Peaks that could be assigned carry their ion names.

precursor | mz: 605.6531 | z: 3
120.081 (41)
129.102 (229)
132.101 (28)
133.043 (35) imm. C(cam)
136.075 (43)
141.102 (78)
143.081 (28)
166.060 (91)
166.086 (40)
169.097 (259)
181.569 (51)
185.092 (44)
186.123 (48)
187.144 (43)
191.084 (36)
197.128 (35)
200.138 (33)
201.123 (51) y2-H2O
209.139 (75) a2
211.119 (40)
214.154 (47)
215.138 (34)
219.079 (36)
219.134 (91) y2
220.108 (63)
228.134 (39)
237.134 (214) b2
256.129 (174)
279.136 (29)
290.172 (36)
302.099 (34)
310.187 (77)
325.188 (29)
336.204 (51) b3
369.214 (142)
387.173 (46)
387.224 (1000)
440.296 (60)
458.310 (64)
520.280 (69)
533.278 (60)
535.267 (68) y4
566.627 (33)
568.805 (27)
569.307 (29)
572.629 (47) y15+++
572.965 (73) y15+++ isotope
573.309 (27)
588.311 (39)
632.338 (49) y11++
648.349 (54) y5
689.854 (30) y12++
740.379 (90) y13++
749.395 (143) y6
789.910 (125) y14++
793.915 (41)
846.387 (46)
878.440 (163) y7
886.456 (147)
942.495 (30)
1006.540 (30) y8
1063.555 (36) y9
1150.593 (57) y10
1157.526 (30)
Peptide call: VHVTDLSGKETIC[+57.0215]RVT (confidence 0.99)
Modifications: carbamidomethylation on C13 | Elemental formula: C76H131N23O26S | Mass error: +1.0 ppm | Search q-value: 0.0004 | Species: Homo sapiens | Precursor neutral mass: 1813.937 Da | Residues whose order the peaks leave open: C13-R14, V15-T16

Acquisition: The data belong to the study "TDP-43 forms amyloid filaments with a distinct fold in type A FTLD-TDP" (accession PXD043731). Sample: Homo sapiens. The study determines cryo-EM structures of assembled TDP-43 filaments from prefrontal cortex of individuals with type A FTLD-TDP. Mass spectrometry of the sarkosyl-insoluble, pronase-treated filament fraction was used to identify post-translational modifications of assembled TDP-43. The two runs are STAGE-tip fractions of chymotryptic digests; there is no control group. The proteins had been digested by chymotrypsin. Tandem mass spectra were obtained on Orbitrap Eclipse by means of HCD fragmentation.